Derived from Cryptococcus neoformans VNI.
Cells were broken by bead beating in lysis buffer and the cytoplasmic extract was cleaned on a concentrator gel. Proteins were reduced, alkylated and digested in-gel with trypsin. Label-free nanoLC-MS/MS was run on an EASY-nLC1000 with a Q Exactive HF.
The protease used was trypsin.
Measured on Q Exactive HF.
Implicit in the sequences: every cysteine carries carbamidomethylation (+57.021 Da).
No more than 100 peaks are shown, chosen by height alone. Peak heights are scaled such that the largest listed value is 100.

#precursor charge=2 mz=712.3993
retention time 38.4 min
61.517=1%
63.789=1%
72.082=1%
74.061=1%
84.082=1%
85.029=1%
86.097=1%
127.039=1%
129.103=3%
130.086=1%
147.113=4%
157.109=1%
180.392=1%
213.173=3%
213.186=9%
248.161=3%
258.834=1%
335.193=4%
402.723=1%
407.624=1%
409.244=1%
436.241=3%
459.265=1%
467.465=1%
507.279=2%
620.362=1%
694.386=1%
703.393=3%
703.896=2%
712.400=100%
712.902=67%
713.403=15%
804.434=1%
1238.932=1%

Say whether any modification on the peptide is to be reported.
None.

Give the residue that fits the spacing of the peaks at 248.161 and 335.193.
Peak-to-peak difference 87.032; matches serine (S), residue mass 87.032.

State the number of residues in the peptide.
The peptide has 13 residues.

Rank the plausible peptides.
RVSQAYVIATSTK
Match probability: 99%

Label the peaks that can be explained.
* 72.082 = V immonium
* 74.061 = T immonium
* 84.082 = K-NH3 immonium
* 86.097 = L/I immonium
* 129.103 = y1-H2O
* 130.086 = y1-NH3
* 147.113 = y1
* 248.161 = y2
* 335.193 = y3
* 402.723 = b7^2
* 436.241 = y4
* 459.265 = b8^2
* 507.279 = y5
* 620.362 = y6
* 703.393 = p-H2O^2
* 703.896 = p-H2O^2 M+1
* 712.400 = p^2
* 712.902 = p^2 M+1
* 713.403 = p^2 M+2
* 804.434 = b7

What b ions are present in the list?
b7 and b8.

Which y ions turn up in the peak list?
y1, y2, y3, y4, y5 and y6.